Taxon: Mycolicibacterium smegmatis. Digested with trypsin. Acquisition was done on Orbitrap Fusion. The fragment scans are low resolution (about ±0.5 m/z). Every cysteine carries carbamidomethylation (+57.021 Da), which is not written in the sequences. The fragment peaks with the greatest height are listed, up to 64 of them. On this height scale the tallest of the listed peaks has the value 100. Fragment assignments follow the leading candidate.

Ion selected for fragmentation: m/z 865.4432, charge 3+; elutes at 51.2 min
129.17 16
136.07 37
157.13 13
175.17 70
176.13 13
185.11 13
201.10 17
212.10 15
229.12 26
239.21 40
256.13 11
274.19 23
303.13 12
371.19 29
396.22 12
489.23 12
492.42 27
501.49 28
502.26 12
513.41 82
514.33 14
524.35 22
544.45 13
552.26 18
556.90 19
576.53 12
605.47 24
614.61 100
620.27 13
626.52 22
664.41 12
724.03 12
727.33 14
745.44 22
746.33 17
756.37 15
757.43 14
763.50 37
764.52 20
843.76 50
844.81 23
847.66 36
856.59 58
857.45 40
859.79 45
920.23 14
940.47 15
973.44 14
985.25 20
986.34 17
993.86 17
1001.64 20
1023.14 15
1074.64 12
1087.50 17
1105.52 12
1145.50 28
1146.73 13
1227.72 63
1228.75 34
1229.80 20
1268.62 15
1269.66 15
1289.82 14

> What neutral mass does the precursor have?
The m/z less the proton mass (1.00728), all multiplied by 3, is 2593.308 Da.

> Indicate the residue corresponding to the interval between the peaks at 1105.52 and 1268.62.
A residue mass of 163.06, that of tyrosine (Y), matches the observed gap of 163.10.

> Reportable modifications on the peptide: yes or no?
No modification to report.

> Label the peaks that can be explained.
y1 +R	175.17
y2 +K	303.13
y4 +PI	513.41
y5 +I	626.52
y6 +H	763.50
y8 +HT	1001.64
y8²⁺	501.49
y10 +PE	1227.72
y10²⁺	614.61
y15²⁺	920.23
y16²⁺ +F	993.86
b2 +LA	185.11
b5 +DDH	552.26
b7 +GF	756.37
b10 +TTF	1105.52
b11 +Y	1268.62
b9-H2O	940.47
b10-H2O	1087.50
b13-H2O²⁺	724.03
a2 or y1-H2O	157.13
b19³⁺ or y18³⁺	727.33
y12²⁺ or y6-H2O	745.44
b17²⁺ or y16-NH3²⁺	985.25
prec-H2O³⁺	859.79
imm Y	136.07
y4 13C	514.33
y6 13C	764.52
y10 13C	1228.75

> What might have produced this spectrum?
#1 LADDHGFTTFYVPEHTHIPIKR - 0.99

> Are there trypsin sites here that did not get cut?
1 missed: after K21.